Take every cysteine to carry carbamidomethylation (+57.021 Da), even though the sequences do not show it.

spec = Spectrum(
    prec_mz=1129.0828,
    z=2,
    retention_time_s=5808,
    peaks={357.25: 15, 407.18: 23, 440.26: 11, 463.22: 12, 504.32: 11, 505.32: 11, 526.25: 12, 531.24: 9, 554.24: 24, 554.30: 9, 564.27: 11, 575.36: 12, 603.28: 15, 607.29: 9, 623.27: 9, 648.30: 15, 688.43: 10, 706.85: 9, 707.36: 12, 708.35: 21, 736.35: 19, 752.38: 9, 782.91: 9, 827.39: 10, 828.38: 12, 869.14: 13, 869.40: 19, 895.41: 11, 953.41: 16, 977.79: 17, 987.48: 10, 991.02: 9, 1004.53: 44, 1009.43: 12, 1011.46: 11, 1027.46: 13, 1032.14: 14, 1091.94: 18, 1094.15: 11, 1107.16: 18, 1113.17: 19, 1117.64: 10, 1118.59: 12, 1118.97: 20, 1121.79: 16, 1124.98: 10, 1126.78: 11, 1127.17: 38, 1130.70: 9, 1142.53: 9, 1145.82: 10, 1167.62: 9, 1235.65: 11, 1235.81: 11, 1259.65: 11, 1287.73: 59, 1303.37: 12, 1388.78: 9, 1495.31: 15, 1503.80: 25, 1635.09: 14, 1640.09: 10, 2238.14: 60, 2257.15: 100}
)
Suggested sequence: FMQFSLDTGIISDNIAFLPK - high, 99%
Modifications: none
Formula: C105H161N23O30S
Precursor error: +0.4 ppm
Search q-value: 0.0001
Neutral mass: 2256.151 Da
Stretches of unproven order: F1-Q3, S5-L6, S12-N14, L18-K20
Annotation:
2257.15,p
1287.73,y(12)
1004.53,y(9)
1503.80,y(14)
554.24,b(4)
407.18,b(3)
869.40,b(7)
736.35,b(6)-H2O
953.41,b(8)-NH3
357.25,y(3)
1027.46,b(9)
575.36,y(5)
1009.43,b(9)-H2O
526.25,a(4)
463.22,int. FSLD
504.32,y(4)
1117.64,y(10)
688.43,y(6)
623.27,b(5)-H2O
1388.78,y(13)

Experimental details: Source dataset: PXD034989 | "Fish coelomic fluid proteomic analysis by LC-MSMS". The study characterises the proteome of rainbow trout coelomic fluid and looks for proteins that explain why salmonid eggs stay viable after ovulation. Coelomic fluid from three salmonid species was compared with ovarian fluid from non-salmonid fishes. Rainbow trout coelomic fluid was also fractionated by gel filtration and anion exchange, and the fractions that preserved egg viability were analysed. Protein digestion was performed with trypsin. The instrument used was timsTOF Pro.